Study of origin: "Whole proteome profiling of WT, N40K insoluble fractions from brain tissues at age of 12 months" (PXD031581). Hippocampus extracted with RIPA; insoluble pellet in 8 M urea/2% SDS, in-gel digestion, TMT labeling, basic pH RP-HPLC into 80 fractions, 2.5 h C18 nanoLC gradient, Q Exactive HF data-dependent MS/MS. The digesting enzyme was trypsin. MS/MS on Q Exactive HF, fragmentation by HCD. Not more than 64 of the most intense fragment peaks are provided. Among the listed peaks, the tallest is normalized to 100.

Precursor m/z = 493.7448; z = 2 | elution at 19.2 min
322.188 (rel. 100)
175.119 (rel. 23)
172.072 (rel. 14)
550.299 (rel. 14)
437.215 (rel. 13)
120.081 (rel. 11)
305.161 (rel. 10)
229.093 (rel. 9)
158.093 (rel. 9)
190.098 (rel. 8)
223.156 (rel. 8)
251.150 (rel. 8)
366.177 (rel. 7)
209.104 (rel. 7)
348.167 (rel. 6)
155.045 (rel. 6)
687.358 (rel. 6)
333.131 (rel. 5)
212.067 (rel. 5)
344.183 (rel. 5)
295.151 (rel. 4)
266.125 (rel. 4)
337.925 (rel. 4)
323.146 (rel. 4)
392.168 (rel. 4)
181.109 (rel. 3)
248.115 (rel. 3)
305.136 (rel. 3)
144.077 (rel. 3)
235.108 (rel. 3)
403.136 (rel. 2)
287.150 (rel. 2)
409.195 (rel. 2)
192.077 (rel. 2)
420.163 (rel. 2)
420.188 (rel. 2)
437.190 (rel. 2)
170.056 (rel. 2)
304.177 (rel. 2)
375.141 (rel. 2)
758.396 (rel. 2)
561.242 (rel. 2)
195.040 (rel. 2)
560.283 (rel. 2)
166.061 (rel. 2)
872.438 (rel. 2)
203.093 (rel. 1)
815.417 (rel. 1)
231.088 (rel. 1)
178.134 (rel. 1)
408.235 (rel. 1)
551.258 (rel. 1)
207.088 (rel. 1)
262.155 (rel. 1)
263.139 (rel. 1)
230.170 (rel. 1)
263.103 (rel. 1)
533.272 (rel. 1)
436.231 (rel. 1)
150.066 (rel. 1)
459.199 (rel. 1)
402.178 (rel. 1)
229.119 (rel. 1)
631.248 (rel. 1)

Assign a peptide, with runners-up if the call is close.
1. NGGAHLDFR: firm, 99%

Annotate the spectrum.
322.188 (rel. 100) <y2>
175.119 (rel. 23) <y1>
172.072 (rel. 14) <b2>
550.299 (rel. 14) <y4>
437.215 (rel. 13) <y3>
120.081 (rel. 11) <immonium F>
305.161 (rel. 10) <y2-NH3>
229.093 (rel. 9) <b3>
158.093 (rel. 9) <y1-NH3>
190.098 (rel. 8) <unassigned>
223.156 (rel. 8) <int HL-CO>
251.150 (rel. 8) <int HL>
366.177 (rel. 7) <int HLD>
209.104 (rel. 7) <int AH>
348.167 (rel. 6) <unassigned>
155.045 (rel. 6) <b2-NH3>
687.358 (rel. 6) <y5>
333.131 (rel. 5) <unassigned>
212.067 (rel. 5) <b3-NH3>
344.183 (rel. 5) <y5^2>
295.151 (rel. 4) <unassigned>
266.125 (rel. 4) <int GAH>
337.925 (rel. 4) <unassigned>
323.146 (rel. 4) <int GGAH>
392.168 (rel. 4) <unassigned>
181.109 (rel. 3) <int AH-CO>
248.115 (rel. 3) <unassigned>
305.136 (rel. 3) <unassigned>
144.077 (rel. 3) <a2>
235.108 (rel. 3) <int DF-CO>
403.136 (rel. 2) <unassigned>
287.150 (rel. 2) <unassigned>
409.195 (rel. 2) <a5>
192.077 (rel. 2) <unassigned>
420.163 (rel. 2) <b5-NH3>
420.188 (rel. 2) <y3-NH3>
437.190 (rel. 2) <b5>
170.056 (rel. 2) <unassigned>
304.177 (rel. 2) <y2-H2O>
375.141 (rel. 2) <unassigned>
758.396 (rel. 2) <y6>
561.242 (rel. 2) <unassigned>
195.040 (rel. 2) <unassigned>
560.283 (rel. 2) <unassigned>
166.061 (rel. 2) <unassigned>
872.438 (rel. 2) <y8>
203.093 (rel. 1) <unassigned>
815.417 (rel. 1) <y7>
231.088 (rel. 1) <unassigned>
178.134 (rel. 1) <unassigned>
408.235 (rel. 1) <unassigned>
551.258 (rel. 1) <unassigned>
207.088 (rel. 1) <unassigned>
262.155 (rel. 1) <unassigned>
263.139 (rel. 1) <unassigned>
230.170 (rel. 1) <unassigned>
263.103 (rel. 1) <int DF>
533.272 (rel. 1) <y4-NH3>
436.231 (rel. 1) <unassigned>
150.066 (rel. 1) <unassigned>
459.199 (rel. 1) <unassigned>
402.178 (rel. 1) <unassigned>
229.119 (rel. 1) <int LD>
631.248 (rel. 1) <unassigned>

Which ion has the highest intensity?
Peak m/z 322.188 -> y2: the last 2 residues (FR), charge 1+.

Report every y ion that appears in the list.
y1, y2, y3, y4, y5, y6, y7 and y8.

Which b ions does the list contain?
b2, b3 and b5.

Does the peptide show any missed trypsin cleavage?
Missed cleavages: none.